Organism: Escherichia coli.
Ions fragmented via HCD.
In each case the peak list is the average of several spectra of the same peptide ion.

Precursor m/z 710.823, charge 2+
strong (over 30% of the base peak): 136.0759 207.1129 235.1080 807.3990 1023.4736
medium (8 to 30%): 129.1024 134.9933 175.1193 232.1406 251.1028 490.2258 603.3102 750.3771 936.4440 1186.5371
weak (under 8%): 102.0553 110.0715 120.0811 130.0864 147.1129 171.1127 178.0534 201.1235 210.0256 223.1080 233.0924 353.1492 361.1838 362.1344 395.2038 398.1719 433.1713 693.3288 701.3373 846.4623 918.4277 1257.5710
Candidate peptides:
- YAYSEGFIEEGR (high)
Bond coverage: 11 of 11
Annotation: 175.12 y(1), 232.14 y(2), 361.18 y(3), 490.23 y(4), 603.31 y(5), 750.38 y(6), 807.40 y(7), 936.44 y(8), 1023.47 y(9), 1186.54 y(10), 1257.57 y(11), 235.11 b(2), 398.17 b(3), 918.43 y(8)-H2O, 207.11 a(2), 223.11 internal-YS-CO, 233.09 internal-YS-H2O, 251.10 internal-YS, 102.06 immonium E, 120.08 immonium F, 136.08 immonium Y